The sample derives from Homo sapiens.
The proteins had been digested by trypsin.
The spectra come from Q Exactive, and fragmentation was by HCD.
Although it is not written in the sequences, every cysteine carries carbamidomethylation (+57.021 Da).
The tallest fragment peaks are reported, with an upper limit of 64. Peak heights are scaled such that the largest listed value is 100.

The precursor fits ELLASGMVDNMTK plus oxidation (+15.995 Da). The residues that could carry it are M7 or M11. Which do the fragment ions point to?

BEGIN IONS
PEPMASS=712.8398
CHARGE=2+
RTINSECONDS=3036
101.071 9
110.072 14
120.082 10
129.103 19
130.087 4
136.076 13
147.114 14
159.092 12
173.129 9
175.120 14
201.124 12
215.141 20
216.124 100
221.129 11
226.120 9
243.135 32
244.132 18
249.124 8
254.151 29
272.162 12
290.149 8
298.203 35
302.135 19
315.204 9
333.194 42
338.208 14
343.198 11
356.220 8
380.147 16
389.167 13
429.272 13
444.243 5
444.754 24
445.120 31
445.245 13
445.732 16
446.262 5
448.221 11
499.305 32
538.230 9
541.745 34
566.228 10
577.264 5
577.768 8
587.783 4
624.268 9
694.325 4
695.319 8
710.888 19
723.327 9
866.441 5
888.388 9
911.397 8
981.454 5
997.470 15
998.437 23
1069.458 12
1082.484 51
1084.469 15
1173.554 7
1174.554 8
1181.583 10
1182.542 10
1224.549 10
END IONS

The peptide is ELLASGMVDNM[Oxidation]TK; the site is M11. M11 fits y5+ at 624.268 and y6+ at 723.327; the alternative, M7, fails to.

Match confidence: high, 98%
Annotation:
147.114 → y1+
624.268 → y5+
723.327 → y6+
911.397 → y8+
998.437 → y9+
1069.458 → y10+
1182.542 → y11+
243.135 → b2+
356.220 → b3+
129.103 → y1-H2O+
130.087 → y1-NH3+
445.245 → y4-CH4SO+
338.208 → b3-H2O+
215.141 → a2+